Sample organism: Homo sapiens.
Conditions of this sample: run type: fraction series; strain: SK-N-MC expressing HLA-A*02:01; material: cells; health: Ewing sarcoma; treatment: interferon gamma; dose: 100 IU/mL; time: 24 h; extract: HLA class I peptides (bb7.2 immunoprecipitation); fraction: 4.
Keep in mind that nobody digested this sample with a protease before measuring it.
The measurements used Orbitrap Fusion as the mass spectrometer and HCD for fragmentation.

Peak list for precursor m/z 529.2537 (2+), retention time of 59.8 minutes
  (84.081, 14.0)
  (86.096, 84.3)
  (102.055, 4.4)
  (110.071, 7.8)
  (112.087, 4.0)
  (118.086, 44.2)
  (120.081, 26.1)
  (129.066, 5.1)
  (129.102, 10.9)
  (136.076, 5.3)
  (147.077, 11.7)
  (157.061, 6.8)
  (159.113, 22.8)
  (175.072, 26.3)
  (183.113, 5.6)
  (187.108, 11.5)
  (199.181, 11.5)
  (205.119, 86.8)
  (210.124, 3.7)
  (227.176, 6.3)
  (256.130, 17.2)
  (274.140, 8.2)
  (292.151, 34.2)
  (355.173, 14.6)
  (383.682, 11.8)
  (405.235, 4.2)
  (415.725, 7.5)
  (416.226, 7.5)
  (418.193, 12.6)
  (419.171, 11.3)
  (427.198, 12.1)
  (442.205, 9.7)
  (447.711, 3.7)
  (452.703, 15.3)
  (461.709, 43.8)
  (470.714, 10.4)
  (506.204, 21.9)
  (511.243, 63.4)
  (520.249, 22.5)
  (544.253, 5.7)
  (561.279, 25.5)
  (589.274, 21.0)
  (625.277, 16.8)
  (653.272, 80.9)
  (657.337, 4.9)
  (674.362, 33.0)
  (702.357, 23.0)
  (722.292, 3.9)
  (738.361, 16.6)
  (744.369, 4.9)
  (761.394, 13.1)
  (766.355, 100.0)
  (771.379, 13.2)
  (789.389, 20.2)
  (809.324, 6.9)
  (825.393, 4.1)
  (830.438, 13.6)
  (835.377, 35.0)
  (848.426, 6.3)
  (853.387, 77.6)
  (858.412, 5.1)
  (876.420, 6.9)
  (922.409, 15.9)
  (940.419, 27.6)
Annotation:
118.09 y1 +V
205.12 y2 +S
292.15 y3 +S
405.24 y4 +L
419.17 b3 +RM(ox)D
506.20 b4 +S
653.27 b5 +F
766.36 b6 +L
383.68 b6++
853.39 b7 +S
427.20 b7++
940.42 b8 +S
470.71 b8++
187.11 y2-H2O
274.14 y3-H2O
355.17 b3-CH4SO
442.21 b4-CH4SO
589.27 b5-CH4SO
702.36 b6-CH4SO
789.39 b7-CH4SO
835.38 b7-H2O
418.19 b7-H2O++
876.42 b8-CH4SO
922.41 b8-H2O
461.71 b8-H2O++
625.28 a5
738.36 a6
825.39 a7
520.25 precursor-H2O++
147.08 internal SS-CO
157.06 internal SS-H2O
175.07 internal SS
86.10 immonium L/I
112.09 immonium R-NH3
120.08 immonium F
Candidates:
#1 RM(ox)DSFLSSV, probability 0.99
Monoisotopic mass: 1056.4910 Da
Share of listed intensity explained: 73%
Bond coverage: 6 of 8
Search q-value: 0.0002
Organism: Homo sapiens
Precursor neutral mass: 1056.493 Da